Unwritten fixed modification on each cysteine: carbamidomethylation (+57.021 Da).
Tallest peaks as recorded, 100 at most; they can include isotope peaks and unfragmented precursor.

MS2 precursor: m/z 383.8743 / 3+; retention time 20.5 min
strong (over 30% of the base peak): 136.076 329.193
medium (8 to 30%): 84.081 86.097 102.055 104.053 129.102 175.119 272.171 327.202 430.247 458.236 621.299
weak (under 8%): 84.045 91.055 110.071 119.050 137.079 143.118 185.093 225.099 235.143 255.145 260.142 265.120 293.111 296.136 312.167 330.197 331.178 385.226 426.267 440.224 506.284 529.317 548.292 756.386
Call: MKAVVYEGPR (confidence 98%)
Formula: C51H84N14O14S | Theoretical neutral mass: 1148.6012 Da | Precursor mass error: -0.1 ppm | Matched intensity: 76% | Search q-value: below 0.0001
Matched peaks:
ion	m/z
E-H2O immonium	84.045
K-NH3 immonium	84.081
E immonium	102.055
M immonium	104.053
Y immonium	136.076
Y immonium isotope	137.079
y1	175.119
y2-NH3	255.145
b2	260.142
internal YE-CO	265.120
y2	272.171
internal YE	293.111
y3-NH3	312.167
y3	329.193
y3 isotope	330.197
b3	331.178
b4	430.247
y4-H2O	440.224
y4	458.236
b5	529.317
y5	621.299

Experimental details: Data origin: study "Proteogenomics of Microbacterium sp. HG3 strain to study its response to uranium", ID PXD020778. Sampled organism(s): Microbacterium sp. Sample conditions: strain: HG3. The proteins were cleaved with trypsin. Source instrument: Q Exactive HF.